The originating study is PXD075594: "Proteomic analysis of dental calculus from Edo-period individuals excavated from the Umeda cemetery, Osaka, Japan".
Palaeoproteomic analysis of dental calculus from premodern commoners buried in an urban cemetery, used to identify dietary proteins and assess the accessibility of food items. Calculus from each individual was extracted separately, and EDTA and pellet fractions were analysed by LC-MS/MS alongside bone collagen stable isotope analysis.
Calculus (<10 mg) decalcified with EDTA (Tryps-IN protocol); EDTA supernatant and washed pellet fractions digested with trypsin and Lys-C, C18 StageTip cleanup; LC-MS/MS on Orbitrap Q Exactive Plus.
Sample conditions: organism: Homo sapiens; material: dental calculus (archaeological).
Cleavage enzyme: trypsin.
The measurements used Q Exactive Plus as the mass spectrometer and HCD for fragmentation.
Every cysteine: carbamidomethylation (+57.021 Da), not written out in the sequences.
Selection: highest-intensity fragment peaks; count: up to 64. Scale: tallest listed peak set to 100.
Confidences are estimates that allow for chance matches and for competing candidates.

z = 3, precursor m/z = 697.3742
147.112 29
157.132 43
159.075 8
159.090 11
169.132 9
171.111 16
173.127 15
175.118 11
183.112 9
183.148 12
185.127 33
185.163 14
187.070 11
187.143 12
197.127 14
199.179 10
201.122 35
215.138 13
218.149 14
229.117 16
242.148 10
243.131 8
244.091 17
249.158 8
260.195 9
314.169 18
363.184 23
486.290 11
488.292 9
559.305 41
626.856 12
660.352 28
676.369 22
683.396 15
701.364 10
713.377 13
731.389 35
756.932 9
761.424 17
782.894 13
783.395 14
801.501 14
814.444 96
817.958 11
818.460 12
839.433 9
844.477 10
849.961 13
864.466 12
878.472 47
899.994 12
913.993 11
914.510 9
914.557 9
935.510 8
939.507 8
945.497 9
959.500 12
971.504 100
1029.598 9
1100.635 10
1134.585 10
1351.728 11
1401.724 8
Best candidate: AIEVLYDADADLSLIQGRK [0.99]
Chemical formula: C92H152N24O31
Calculated mass: 2089.1055 Da
Error: -2.3 ppm
Bond coverage: 9 of 18
Measured neutral mass: 2089.101 Da
Residues the ladder does not order: A1-I2, D7-D9, D11-I15, Q16-R18
What each peak is:
y1: 147.112
a2: 157.132
b2: 185.127
b3: 314.169
y4: 488.292
y13++: 701.364
y14++: 782.894
y14++ isotope: 783.395
y15++: 839.433
y9: 1029.598
y10: 1100.635
y13: 1401.724